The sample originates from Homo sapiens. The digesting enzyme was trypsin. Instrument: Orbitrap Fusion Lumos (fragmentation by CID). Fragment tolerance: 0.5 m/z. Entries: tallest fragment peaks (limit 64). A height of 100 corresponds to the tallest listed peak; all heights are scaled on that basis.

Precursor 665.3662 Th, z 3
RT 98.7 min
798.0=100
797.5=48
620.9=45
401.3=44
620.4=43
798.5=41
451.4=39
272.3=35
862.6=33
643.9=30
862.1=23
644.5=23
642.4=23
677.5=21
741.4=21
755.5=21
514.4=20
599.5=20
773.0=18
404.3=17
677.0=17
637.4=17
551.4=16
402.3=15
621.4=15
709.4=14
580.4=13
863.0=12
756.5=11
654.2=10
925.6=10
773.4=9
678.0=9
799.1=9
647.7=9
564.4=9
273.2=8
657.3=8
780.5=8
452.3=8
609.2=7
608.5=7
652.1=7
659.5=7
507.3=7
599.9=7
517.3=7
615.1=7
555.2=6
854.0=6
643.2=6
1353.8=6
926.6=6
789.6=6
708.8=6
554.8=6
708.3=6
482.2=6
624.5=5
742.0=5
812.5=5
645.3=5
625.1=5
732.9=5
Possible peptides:
1) [TMTpro]-SSFADISNLLQIEPR, probability 0.99
PTMs: a TMTpro tag on the N-terminus
Theoretical neutral mass: 1993.0805 Da
Share of listed intensity explained: 39%
Backbone bonds with an ion: 7 of 14
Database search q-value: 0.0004
Protein match: Mitochondrial import receptor subunit TOM34 (TOMM34, Q15785)
Position in protein: 279-293
Taxon: Homo sapiens
Precursor neutral mass: 1993.077 Da
Order taken from the database: S1-D5, S7-L9, P14-R15
Marked peaks:
798.0=100 [?]
797.5=48 [b(12)^2+]
620.9=45 [?]
401.3=44 [y(3)]
620.4=43 [b(9)^2+]
798.5=41 [?]
451.4=39 [a(2)]
272.3=35 [y(2)]
862.6=33 [?]
643.9=30 [?]
862.1=23 [b(13)^2+]
644.5=23 [?]
642.4=23 [y(5)]
677.5=21 [?]
741.4=21 [b(11)^2+]
755.5=21 [y(6)]
514.4=20 [y(4)]
599.5=20 [?]
773.0=18 [?]
404.3=17 [?]
677.0=17 [b(10)^2+]
637.4=17 [?]
551.4=16 [?]
402.3=15 [y(3) isotope]
621.4=15 [?]
709.4=14 [?]
580.4=13 [?]
863.0=12 [?]
756.5=11 [y(6) isotope]
654.2=10 [?]
925.6=10 [b(6)]
773.4=9 [?]
678.0=9 [?]
799.1=9 [?]
647.7=9 [?]
564.4=9 [?]
273.2=8 [?]
657.3=8 [?]
780.5=8 [?]
452.3=8 [?]
609.2=7 [?]
608.5=7 [?]
652.1=7 [?]
659.5=7 [precursor-H2O^3+]
507.3=7 [?]
599.9=7 [?]
517.3=7 [?]
615.1=7 [?]
555.2=6 [?]
854.0=6 [?]
643.2=6 [y(5) isotope]
1353.8=6 [?]
926.6=6 [b(6) isotope]
789.6=6 [?]
708.8=6 [?]
554.8=6 [b(8)-H2O^2+]
708.3=6 [?]
482.2=6 [?]
624.5=5 [y(5)-H2O]
742.0=5 [?]
812.5=5 [b(5)]
645.3=5 [?]
625.1=5 [?]
732.9=5 [?]